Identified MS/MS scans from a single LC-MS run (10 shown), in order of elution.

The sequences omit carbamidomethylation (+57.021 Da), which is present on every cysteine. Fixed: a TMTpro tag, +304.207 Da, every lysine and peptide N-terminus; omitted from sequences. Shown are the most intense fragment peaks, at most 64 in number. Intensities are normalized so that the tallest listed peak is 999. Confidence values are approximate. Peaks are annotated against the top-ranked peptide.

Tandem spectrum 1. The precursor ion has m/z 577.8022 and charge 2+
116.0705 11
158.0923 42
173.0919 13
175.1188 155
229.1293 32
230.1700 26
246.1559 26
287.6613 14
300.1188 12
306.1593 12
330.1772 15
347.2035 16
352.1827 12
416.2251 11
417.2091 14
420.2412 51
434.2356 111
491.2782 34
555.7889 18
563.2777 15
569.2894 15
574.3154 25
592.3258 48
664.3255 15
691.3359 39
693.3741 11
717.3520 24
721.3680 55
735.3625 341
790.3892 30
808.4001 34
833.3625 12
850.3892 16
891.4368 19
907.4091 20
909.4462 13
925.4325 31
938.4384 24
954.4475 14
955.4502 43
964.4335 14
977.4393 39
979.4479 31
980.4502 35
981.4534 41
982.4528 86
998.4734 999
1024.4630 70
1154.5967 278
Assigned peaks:
| m/z | ion |
|---|---|
| 158.0923 | y1-17 |
| 175.1188 | y1 |
| 229.1293 | y2-17 |
| 246.1559 | y2 |
| 330.1772 | y3-17 |
| 347.2035 | y3 |
| 416.2251 | y4-18 |
| 417.2091 | y4-17 |
| 420.2412 | b1 |
| 434.2356 | y4 |
| 491.2782 | b2 |
| 563.2777 | y5 |
| 569.2894 | precursor-17^2+ |
| 574.3154 | b3-18 |
| 592.3258 | b3 |
| 664.3255 | y6 |
| 693.3741 | a4 |
| 717.3520 | y7-18 |
| 721.3680 | b4 |
| 735.3625 | y7 |
| 790.3892 | b5-18 |
| 808.4001 | b5 |
| 891.4368 | b6-18 |
| 909.4462 | b6 |
| 1154.5967 | precursor |
First choice: DATESTAR
Probability correct: 0.99
Molecular formula: C40[13C]7H80N12[15N]2O19
Observed mass: 1153.590 Da

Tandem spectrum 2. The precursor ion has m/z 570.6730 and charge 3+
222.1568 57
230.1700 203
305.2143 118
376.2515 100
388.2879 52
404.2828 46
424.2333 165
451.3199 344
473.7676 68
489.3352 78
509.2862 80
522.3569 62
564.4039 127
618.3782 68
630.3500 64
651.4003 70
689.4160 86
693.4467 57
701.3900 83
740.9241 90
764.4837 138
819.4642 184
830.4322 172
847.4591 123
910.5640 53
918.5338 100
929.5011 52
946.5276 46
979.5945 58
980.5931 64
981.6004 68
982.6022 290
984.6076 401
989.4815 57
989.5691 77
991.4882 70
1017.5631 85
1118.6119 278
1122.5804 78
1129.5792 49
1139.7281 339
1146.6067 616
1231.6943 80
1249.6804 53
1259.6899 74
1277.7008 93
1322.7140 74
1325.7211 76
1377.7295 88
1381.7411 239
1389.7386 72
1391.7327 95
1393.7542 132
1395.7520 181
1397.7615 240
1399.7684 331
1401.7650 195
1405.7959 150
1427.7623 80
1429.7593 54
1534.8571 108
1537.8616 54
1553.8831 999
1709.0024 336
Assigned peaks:
| m/z | ion |
|---|---|
| 305.2143 | whole tag |
| 424.2333 | b4^2+ |
| 451.3199 | y1 |
| 473.7676 | b5^2+ |
| 509.2862 | b6^2+ |
| 564.4039 | y2 |
| 630.3500 | b8^2+ |
| 693.4467 | y3 |
| 701.3900 | b3-17 |
| 764.4837 | y4 |
| 819.4642 | a4 |
| 830.4322 | b4-17 |
| 847.4591 | b4 |
| 918.5338 | a5 |
| 929.5011 | b5-17 |
| 946.5276 | b5 |
| 989.5691 | a6 |
| 1017.5631 | b6 |
| 1118.6119 | a7 |
| 1129.5792 | b7-17 |
| 1146.6067 | b7 |
| 1231.6943 | y8-18 |
| 1259.6899 | b8 |
First choice: REQEVAELK
Probability correct: 0.99
Molecular formula: C62[13C]14H130N16[15N]4O23
Observed mass: 1708.997 Da

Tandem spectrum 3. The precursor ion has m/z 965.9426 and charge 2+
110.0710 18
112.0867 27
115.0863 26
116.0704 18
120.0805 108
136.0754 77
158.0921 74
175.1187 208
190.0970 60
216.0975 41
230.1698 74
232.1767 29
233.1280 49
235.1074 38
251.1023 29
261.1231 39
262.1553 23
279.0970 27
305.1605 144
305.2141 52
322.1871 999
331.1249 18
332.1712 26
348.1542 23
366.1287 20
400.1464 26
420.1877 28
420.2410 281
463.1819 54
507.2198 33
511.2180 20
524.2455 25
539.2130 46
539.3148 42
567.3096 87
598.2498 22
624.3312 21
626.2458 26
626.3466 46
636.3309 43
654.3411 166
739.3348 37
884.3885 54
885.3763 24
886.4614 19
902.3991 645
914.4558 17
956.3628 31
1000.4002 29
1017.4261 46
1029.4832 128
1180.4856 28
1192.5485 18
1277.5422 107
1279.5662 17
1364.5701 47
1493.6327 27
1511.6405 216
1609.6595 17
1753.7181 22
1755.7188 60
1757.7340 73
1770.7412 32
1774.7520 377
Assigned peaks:
| m/z | ion |
|---|---|
| 112.0867 | imm. R-17 |
| 120.0805 | imm. F |
| 136.0754 | imm. Y |
| 158.0921 | y1-17 |
| 175.1187 | y1 |
| 216.0975 | int SQ |
| 233.1280 | int PY-28 |
| 235.1074 | int FS |
| 251.1023 | int YS |
| 261.1231 | int PY |
| 279.0970 | int YD |
| 305.1605 | y2-17 |
| 305.2141 | whole tag |
| 322.1871 | y2 |
| 331.1249 | int QSD |
| 348.1542 | int SPY |
| 366.1287 | int DYS |
| 420.1877 | y3-17 |
| 420.2410 | b1 |
| 463.1819 | int SPYD |
| 507.2198 | y4-17 |
| 524.2455 | y4 |
| 539.2130 | int PYDY |
| 539.3148 | a2 |
| 567.3096 | b2 |
| 626.2458 | int PYDYS |
| 626.3466 | a3 |
| 636.3309 | b3-18 |
| 654.3411 | b3 |
| 739.3348 | y6 |
| 884.3885 | y7-18 |
| 885.3763 | y7-17 |
| 886.4614 | a5 |
| 902.3991 | y7 |
| 914.4558 | b5 |
| 1000.4002 | y8-17 |
| 1017.4261 | y8 |
| 1029.4832 | b6 |
| 1180.4856 | y9 |
| 1192.5485 | b7 |
| 1277.5422 | y10 |
| 1364.5701 | y11 |
| 1493.6327 | y12-18 |
| 1511.6405 | y12 |
First choice: DFSPYDYSQSDFR
Probability correct: 0.99
Molecular formula: C81[13C]7H120N18[15N]2O29
Observed mass: 1929.871 Da

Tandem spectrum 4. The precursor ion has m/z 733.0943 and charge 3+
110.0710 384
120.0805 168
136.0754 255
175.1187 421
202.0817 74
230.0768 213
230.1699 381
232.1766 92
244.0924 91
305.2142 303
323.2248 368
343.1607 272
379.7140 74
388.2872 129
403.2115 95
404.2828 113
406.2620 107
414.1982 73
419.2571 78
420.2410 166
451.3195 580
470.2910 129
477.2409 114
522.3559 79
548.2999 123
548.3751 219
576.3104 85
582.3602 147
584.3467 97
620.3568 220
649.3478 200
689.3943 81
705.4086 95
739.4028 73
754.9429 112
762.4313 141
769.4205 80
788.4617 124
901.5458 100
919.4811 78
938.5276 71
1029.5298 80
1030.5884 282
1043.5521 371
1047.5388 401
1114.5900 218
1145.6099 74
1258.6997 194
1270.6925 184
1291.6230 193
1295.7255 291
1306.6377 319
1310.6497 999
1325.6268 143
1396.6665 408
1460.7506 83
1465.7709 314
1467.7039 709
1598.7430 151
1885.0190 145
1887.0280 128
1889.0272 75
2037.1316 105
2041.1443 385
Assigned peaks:
| m/z | ion |
|---|---|
| 175.1187 | y1 |
| 305.2142 | whole tag |
| 420.2410 | y12^3+ |
| 470.2910 | b3^2+ |
| 477.2409 | y5 |
| 576.3104 | y6 |
| 584.3467 | b5^2+ |
| 689.3943 | y7 |
| 705.4086 | b7^2+ |
| 754.9429 | b8^2+ |
| 788.4617 | y8 |
| 901.5458 | y9 |
| 1030.5884 | y10 |
| 1145.6099 | y11 |
| 1258.6997 | y12 |
| 1460.7506 | y14 |
First choice: KSDIDEIVLVGGSTR
Probability correct: 0.99
Molecular formula: C83[13C]14H167N21[15N]4O31
Observed mass: 2196.261 Da

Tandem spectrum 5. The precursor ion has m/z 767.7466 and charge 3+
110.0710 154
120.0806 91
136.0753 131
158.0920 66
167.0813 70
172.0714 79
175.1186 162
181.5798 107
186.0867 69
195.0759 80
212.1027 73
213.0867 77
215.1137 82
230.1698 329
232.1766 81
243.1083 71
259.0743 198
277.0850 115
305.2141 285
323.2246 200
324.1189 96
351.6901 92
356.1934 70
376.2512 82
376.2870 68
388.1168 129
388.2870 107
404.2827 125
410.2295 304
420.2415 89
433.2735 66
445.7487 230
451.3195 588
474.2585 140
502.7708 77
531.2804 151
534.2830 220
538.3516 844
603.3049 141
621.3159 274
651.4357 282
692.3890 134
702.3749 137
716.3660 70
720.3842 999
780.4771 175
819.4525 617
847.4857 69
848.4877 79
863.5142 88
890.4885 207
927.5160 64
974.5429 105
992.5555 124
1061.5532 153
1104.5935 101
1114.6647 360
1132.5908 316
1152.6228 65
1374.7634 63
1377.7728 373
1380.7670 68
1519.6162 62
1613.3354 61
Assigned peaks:
| m/z | ion |
|---|---|
| 172.0714 | int GGG |
| 186.0867 | int AGG |
| 243.1083 | int AGGG |
| 259.0743 | int EM(ox)-18 |
| 277.0850 | int EM(ox) |
| 305.2141 | whole tag |
| 451.3195 | y1 |
| 534.2830 | b2 |
| 538.3516 | y2 |
| 603.3049 | b3-18 |
| 621.3159 | b3 |
| 651.4357 | y3 |
| 692.3890 | a4 |
| 702.3749 | b4-18 |
| 720.3842 | b4 |
| 780.4771 | y4 |
| 819.4525 | b5 |
| 863.5142 | y5-64 |
| 890.4885 | b6 |
| 927.5160 | y5 |
| 992.5555 | y6-64 |
| 1061.5532 | b9 |
| 1104.5935 | a10 |
| 1132.5908 | b10 |
| 1152.6228 | y7-17 |
First choice: NDSVVAGGGAIEM(ox)ELSK
Probability correct: 0.99
Molecular formula: C85[13C]14H167N21[15N]4O34S
Observed mass: 2300.218 Da

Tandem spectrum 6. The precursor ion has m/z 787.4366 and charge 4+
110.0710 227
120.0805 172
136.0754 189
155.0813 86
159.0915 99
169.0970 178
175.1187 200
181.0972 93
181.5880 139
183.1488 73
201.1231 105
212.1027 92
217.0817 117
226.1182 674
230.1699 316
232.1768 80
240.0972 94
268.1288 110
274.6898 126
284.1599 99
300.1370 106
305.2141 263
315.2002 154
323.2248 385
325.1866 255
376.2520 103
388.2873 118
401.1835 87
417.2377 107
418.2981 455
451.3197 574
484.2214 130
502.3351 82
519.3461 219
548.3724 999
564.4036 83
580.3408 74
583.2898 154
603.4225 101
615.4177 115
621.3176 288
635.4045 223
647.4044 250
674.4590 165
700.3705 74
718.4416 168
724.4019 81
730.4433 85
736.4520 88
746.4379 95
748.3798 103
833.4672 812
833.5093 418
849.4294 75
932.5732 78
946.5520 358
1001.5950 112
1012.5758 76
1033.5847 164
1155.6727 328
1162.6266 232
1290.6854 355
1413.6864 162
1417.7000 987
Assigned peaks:
| m/z | ion |
|---|---|
| 169.0970 | int PA |
| 201.1231 | int IS |
| 217.0817 | int SE |
| 226.1182 | int QP |
| 274.6898 | y2^2+ |
| 300.1370 | int PAM |
| 305.2141 | whole tag |
| 325.1866 | int VPQ |
| 401.1835 | int PAMT |
| 418.2981 | b1 |
| 451.3197 | y1 |
| 519.3461 | b2 |
| 548.3724 | y2 |
| 635.4045 | y3 |
| 647.4044 | b3 |
| 718.4416 | b4 |
| 736.4520 | y4 |
| 833.4672 | b5 |
| 833.5093 | y5 |
| 932.5732 | y6 |
| 946.5520 | b6 |
| 1033.5847 | b7 |
| 1162.6266 | b8 |
| 1290.6854 | b9 |
First choice: LTQADISEQPAMTTVVPQVPTSPK
Probability correct: 0.99
Molecular formula: C126[13C]14H234N30[15N]4O44S
Observed mass: 3145.717 Da

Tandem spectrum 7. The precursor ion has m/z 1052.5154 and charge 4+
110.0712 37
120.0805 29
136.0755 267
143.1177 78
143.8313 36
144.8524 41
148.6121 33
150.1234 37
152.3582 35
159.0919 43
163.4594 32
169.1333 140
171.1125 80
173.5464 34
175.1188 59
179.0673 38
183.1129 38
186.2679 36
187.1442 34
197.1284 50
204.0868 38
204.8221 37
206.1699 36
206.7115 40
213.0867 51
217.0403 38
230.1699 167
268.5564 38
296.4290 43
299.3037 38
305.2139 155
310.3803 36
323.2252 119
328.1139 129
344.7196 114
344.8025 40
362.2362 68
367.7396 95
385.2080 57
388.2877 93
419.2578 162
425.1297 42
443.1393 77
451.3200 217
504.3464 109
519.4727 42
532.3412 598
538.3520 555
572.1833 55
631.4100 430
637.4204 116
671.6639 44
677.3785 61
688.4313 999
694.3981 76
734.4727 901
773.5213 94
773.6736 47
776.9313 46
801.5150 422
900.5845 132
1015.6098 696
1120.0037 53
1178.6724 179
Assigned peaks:
| m/z | ion |
|---|---|
| 136.0755 | imm. Y |
| 143.1177 | int GL-28 |
| 169.1333 | int PV-28 |
| 171.1125 | int GL |
| 197.1284 | int PV |
| 213.0867 | int PD |
| 305.2139 | whole tag |
| 328.1139 | int PDD |
| 362.2362 | b1 |
| 367.7396 | y4^2+ |
| 385.2080 | int GLVD |
| 419.2578 | b2 |
| 443.1393 | int PDDD |
| 451.3200 | y1 |
| 504.3464 | a3 |
| 532.3412 | b3 |
| 538.3520 | y2 |
| 572.1833 | int PDDDE |
| 631.4100 | b4 |
| 637.4204 | y3 |
| 677.3785 | int EDK |
| 688.4313 | b5 |
| 734.4727 | y4 |
| 773.5213 | a6 |
| 801.5150 | b6 |
| 900.5845 | b7 |
| 1015.6098 | b8 |
| 1178.6724 | b9 |
First choice: GGLVGLVDYPDDDEDDDEDEDKEDTLPVSK
Probability correct: 0.90
Molecular formula: C161[13C]21H283N35[15N]6O71
Observed mass: 4206.032 Da

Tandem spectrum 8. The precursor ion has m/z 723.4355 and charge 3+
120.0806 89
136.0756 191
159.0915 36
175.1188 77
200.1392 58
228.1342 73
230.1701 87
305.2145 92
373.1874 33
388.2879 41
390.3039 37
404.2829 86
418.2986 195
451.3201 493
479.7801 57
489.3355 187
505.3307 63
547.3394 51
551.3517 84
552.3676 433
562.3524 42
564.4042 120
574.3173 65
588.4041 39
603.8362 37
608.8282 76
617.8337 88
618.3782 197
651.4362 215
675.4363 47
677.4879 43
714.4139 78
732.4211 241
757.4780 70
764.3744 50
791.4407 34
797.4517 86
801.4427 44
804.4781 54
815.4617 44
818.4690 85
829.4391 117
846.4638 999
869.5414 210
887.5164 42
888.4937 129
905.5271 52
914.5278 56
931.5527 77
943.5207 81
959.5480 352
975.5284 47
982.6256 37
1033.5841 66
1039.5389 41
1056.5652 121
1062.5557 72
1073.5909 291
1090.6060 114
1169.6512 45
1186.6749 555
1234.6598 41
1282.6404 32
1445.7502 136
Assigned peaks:
| m/z | ion |
|---|---|
| 120.0806 | imm. F |
| 200.1392 | int NI-28 |
| 228.1342 | int NI |
| 305.2145 | whole tag |
| 390.3039 | a1 |
| 418.2986 | b1 |
| 451.3201 | y1 |
| 489.3355 | b2 |
| 552.3676 | y2 |
| 618.3782 | b3 |
| 651.4362 | y3 |
| 714.4139 | b4-18 |
| 732.4211 | b4 |
| 818.4690 | a5 |
| 829.4391 | b5-17 |
| 846.4638 | b5 |
| 869.5414 | y5 |
| 931.5527 | a6 |
| 959.5480 | b6 |
| 982.6256 | y6 |
| 1056.5652 | b7-17 |
| 1073.5909 | b7 |
| 1169.6512 | b8-17 |
| 1186.6749 | b8 |
First choice: LAENNINLIFAVTK
Probability correct: 0.99
Molecular formula: C87[13C]14H168N20[15N]4O27
Observed mass: 2167.285 Da

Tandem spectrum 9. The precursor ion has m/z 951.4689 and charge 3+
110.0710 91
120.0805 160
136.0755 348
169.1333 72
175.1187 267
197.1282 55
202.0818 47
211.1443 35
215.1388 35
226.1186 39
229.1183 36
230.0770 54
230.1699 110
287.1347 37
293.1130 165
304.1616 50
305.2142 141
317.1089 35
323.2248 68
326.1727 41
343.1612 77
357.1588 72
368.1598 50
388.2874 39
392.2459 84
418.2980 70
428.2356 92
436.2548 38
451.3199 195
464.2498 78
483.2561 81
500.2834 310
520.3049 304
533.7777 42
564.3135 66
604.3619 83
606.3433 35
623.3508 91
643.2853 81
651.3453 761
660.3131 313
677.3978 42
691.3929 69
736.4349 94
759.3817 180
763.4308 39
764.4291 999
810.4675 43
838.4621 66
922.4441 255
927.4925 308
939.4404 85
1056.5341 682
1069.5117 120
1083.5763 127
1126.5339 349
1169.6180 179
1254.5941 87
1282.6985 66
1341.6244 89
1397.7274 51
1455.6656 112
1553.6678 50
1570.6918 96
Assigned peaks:
| m/z | ion |
|---|---|
| 120.0805 | imm. F |
| 136.0755 | imm. Y |
| 169.1333 | int PV-28 |
| 175.1187 | y1 |
| 197.1282 | int PV |
| 202.0818 | int NS |
| 229.1183 | int ID |
| 230.0770 | int DN |
| 287.1347 | y2-17 |
| 293.1130 | int YE |
| 304.1616 | y2 |
| 305.2142 | whole tag |
| 317.1089 | int DNS |
| 326.1727 | int PVE |
| 343.1612 | int IDN |
| 357.1588 | int VCP |
| 368.1598 | int GFY |
| 392.2459 | b1 |
| 483.2561 | y4-17 |
| 500.2834 | y4 |
| 520.3049 | b2 |
| 623.3508 | a3 |
| 643.2853 | y5-17 |
| 651.3453 | b3 |
| 660.3131 | y5 |
| 736.4349 | a4 |
| 759.3817 | y6 |
| 764.4291 | b4 |
| 922.4441 | y7 |
| 927.4925 | b5 |
| 1056.5341 | b6 |
| 1069.5117 | y8 |
| 1126.5339 | y9 |
| 1169.6180 | b7 |
| 1254.5941 | y10 |
| 1282.6985 | b8 |
| 1341.6244 | y11 |
| 1397.7274 | b9 |
| 1455.6656 | y12 |
| 1553.6678 | y13-17 |
| 1570.6918 | y13 |
First choice: SQMIYEIIDNSQGFYVCPVER
Probability correct: 0.99
Molecular formula: C120[13C]7H195N29[15N]2O39S2
Observed mass: 2851.385 Da

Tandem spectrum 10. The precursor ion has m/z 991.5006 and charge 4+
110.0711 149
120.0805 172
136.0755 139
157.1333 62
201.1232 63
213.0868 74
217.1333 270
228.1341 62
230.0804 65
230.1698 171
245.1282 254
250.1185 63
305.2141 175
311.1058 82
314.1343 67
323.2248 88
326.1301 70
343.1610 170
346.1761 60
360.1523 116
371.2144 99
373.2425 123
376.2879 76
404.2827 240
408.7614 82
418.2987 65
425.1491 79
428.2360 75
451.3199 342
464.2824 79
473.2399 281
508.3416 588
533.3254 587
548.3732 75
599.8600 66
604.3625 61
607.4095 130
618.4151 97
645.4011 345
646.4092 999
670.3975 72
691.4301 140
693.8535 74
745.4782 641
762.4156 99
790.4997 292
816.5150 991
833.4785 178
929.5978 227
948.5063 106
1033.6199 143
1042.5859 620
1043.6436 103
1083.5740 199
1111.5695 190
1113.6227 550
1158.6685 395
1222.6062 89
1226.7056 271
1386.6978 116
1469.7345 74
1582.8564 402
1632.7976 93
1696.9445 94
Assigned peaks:
| m/z | ion |
|---|---|
| 110.0711 | imm. H |
| 120.0805 | imm. F |
| 136.0755 | imm. Y |
| 213.0868 | int DP |
| 217.1333 | int PF-28 |
| 228.1341 | int IN |
| 245.1282 | int PF |
| 305.2141 | whole tag |
| 311.1058 | int YM(ox) |
| 343.1610 | int IND |
| 360.1523 | int DPF |
| 376.2879 | a1 |
| 404.2827 | b1 |
| 425.1491 | int NYM(ox) |
| 451.3199 | y1 |
| 473.2399 | int DPFI |
| 508.3416 | y2 |
| 533.3254 | b2 |
| 618.4151 | a3 |
| 645.4011 | y3 |
| 646.4092 | b3 |
| 693.8535 | y9^2+ |
| 745.4782 | b4 |
| 816.5150 | b5 |
| 833.4785 | y5 |
| 929.5978 | b6 |
| 948.5063 | y6 |
| 1043.6436 | b7 |
| 1111.5695 | y7 |
| 1158.6685 | b8 |
| 1222.6062 | y8-17 |
| 1386.6978 | y9 |
| 1469.7345 | y10-64 |
| 1632.7976 | y11-64 |
First choice: VEIVAINDPFIDLNYM(ox)VYM(ox)FQYDSTHGK
Probability correct: 0.99
Molecular formula: C169[13C]14H274N36[15N]4O53S2
Observed mass: 3961.973 Da

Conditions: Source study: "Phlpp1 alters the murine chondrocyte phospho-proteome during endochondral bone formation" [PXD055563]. The sample under study is from Mus musculus. Recorded for this sample: material: chondrocytes; extract: total protein (unenriched); fraction: 07. Digestion of the proteins employed trypsin. MS/MS acquired on Orbitrap Fusion Lumos.